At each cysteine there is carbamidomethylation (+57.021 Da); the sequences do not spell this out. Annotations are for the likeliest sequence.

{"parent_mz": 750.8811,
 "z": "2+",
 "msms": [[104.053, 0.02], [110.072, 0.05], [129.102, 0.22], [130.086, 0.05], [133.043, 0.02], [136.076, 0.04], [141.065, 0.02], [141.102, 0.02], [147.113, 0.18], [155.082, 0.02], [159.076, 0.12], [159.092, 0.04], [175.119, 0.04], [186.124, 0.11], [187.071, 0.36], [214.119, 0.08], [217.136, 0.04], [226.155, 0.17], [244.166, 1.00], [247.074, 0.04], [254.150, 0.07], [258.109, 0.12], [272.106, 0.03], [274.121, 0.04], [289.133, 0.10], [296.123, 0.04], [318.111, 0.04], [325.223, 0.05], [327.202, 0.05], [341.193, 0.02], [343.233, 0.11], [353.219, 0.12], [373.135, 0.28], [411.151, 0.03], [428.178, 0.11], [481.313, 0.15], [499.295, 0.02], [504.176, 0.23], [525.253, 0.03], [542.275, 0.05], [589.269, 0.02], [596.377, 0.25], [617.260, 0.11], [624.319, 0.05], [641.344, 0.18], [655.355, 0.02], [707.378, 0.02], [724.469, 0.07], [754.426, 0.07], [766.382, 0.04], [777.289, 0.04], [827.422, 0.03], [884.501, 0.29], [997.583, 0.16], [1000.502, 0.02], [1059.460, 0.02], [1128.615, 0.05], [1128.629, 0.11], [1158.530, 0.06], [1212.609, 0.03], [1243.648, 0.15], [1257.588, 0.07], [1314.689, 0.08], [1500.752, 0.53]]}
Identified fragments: 147.113 y1 +K, 244.166 y2 +P, 343.233 y3 +V, 596.377 y6 +PGV, 724.469 y7 +K, 884.501 y8 +C, 997.583 y9 +I, 499.295 y9^2, 1128.629 y10 +M, 1243.648 y11 +D, 1314.689 y12 +A, 187.071 b2 +DA, 258.109 b3 +A, 373.135 b4 +D, 504.176 b5 +M, 617.260 b6 +I, 777.289 b7 +C, 1059.460 b10 +KPG, 1158.530 b11 +V, 1257.588 b12 +V, 129.102 y1-H2O, 130.086 y1-NH3, 226.155 y2-H2O, 325.223 y3-H2O, 159.076 a2, 589.269 a6, 1500.752 prec, 155.082 int. PG, 247.074 int. DM, 254.150 int. PGV, 274.121 int. IC, 289.133 int. CK, 318.111 int. ADM, 353.219 int. PGVV, 104.053 M immonium, 133.043 C(cam) immonium
Top hit: DAADMICKPGVVPK
Conf.: 0.99
Chemical formula: C64H109N17O20S2
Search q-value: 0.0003
Protein: Choline transporter-like protein (NEMVEDRAFT_v1g241158, A7RWE1)
Position in protein: 123-136
Protein's organism: Nematostella vectensis
Observed mass: 1499.748 Da
Residues whose order the peaks leave open: D1-A2, P9-G10

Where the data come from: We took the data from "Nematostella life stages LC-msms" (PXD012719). Species of origin: Nematostella vectensis. The proteins had been digested by trypsin. Note that the instrument was Q Exactive. Processing: isotope clusters collapsed and converted to charge 1; other peaks left as measured.